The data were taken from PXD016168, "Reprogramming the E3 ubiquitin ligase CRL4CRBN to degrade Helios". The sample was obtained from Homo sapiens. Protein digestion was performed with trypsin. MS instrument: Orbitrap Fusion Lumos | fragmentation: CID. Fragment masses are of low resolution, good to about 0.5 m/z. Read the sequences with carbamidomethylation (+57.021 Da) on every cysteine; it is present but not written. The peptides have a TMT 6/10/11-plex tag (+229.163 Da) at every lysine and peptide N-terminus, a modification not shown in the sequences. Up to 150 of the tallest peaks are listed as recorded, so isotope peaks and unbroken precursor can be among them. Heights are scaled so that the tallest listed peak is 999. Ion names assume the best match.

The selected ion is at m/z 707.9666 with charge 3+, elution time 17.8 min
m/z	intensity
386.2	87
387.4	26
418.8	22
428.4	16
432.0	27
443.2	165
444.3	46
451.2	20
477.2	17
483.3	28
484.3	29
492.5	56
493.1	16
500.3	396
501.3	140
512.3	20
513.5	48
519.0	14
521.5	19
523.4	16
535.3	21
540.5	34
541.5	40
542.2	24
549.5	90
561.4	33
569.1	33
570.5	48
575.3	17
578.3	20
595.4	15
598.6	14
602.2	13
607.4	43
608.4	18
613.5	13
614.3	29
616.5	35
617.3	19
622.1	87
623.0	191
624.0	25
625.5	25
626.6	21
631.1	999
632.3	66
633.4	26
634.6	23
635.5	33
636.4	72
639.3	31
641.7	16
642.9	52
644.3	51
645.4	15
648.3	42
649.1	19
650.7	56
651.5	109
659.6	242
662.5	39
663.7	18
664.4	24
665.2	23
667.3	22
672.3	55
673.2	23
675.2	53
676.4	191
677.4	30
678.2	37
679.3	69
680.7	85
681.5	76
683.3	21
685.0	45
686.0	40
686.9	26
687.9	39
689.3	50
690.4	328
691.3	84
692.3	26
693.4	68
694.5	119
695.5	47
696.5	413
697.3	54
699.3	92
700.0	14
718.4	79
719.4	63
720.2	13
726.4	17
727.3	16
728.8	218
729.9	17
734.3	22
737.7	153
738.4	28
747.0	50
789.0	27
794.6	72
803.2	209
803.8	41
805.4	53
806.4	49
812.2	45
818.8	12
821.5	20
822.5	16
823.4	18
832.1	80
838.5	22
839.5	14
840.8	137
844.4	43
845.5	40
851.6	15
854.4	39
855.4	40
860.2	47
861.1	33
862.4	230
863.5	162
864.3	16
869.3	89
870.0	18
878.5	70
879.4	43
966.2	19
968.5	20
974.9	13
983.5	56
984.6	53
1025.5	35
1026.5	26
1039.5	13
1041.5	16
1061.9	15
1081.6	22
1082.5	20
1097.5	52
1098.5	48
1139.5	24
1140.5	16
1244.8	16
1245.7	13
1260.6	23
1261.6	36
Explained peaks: y3 +PNR 386.2 | y4 +G 443.2 | y5 +G 500.3 | y7 +SM 718.4 | y8 +S 805.4 | y9 +G 862.4 | y10 +Y 1025.5 | y11 +N 1139.5 | y13^2+ +QE 699.3 | b3 +M(ox)M(ox)D 639.3 | b5 +SQ 854.4 | b6 +E 983.5 | b7 +N 1097.5 | b8 +Y 1260.6 | b9^2+ +G 659.6 | b13^2+ 840.8 | b14^2+ +G 869.3 | b8^2+ or y6 631.1 | y3 isotope 387.4 | y4 isotope 444.3 | y5 isotope 501.3 | y9 isotope 863.5 | y10 isotope 1026.5 | y11 isotope 1140.5
Candidate: M(ox)M(ox)DSQENYGSSMGGPNR - 0.99
Mods: oxidation on M1 and oxidation on M2
Monoisotopic mass: 2120.8764 Da
Mass error: +0.7 ppm
Bond coverage: 11 of 16
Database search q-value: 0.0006
Protein's organism: Homo sapiens
Precursor neutral mass: 2120.878 Da